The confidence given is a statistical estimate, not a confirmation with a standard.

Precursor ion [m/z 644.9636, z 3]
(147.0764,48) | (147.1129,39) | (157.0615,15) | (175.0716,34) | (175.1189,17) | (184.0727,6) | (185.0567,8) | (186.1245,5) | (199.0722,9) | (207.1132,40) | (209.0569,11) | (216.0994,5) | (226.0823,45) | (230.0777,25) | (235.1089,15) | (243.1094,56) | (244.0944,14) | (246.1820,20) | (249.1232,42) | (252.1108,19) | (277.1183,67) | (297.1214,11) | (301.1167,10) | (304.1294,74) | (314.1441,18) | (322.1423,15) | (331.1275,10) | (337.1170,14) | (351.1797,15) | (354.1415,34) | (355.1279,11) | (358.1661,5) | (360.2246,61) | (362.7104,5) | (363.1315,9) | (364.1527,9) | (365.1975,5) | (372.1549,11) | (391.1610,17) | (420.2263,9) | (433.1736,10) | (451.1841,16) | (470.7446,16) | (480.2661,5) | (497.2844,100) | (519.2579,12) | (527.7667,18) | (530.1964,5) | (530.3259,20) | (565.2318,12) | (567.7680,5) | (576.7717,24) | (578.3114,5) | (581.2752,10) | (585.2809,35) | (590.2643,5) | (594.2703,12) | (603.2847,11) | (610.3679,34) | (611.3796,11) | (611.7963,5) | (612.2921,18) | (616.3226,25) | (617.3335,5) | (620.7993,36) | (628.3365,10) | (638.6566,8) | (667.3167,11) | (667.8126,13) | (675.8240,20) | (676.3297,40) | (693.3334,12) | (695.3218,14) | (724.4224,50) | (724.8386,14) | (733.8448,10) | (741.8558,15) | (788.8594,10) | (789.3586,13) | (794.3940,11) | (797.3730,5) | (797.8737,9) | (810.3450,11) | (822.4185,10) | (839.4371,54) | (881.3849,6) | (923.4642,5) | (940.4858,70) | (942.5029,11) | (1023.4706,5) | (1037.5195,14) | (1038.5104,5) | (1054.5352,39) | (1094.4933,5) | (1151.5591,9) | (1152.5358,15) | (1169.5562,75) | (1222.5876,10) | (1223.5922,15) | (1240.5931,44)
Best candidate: SSFENQAN(deam)NTDNIHNVK (high, 98%)
Modifications: deamidation on N8
Elemental formula: C79H121N25O32
Neutral mass: 1931.869 Da
Residues whose order the peaks leave open: none
Ion assignments: 147.0764 [a2], 147.1129 [y1], 157.0615 [b2-H2O], 175.0716 [b2], 207.1132 [internal SF-CO], 216.0994 [internal NT], 226.0823 [internal EN-H2O], 230.0777 [internal N(deam)N], 235.1089 [internal SF], 243.1094 [internal NQ], 244.0944 [internal EN], 246.1820 [y2], 249.1232 [internal FE-CO], 252.1108 [internal HN], 277.1183 [internal FE], 301.1167 [internal AN(deam)N], 304.1294 [b3-H2O], 314.1441 [internal NQA], 322.1423 [b3], 331.1275 [internal N(deam)NT], 351.1797 [internal HNV], 354.1415 [internal ENQ-H2O], 360.2246 [y3], 362.7104 [y6 2+], 364.1527 [internal SFE], 372.1549 [internal ENQ], 391.1610 [internal FEN], 420.2263 [y7 2+], 433.1736 [b4-H2O], 451.1841 [b4], 470.7446 [y8 2+], 497.2844 [y4], 519.2579 [y9-NH3 2+], 527.7667 [y9 2+], 565.2318 [b5], 576.7717 [y10-NH3 2+], 585.2809 [y10 2+], 610.3679 [y5], 611.7963 [y11-H2O 2+], 612.2921 [y11-NH3 2+], 620.7993 [y11 2+], 675.8240 [y12-H2O 2+], 741.8558 [y13 2+], 797.3730 [y14-H2O 2+], 797.8737 [y14-H2O 2+ isotope], 822.4185 [y7-NH3], 839.4371 [y7], 923.4642 [y8-NH3], 940.4858 [y8], 1054.5352 [y9], 1152.5358 [y10-NH3], 1169.5562 [y10], 1222.5876 [y11-H2O], 1223.5922 [y11-H2O isotope], 1240.5931 [y11]

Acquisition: Digestion protease: trypsin. Data acquired on Q Exactive.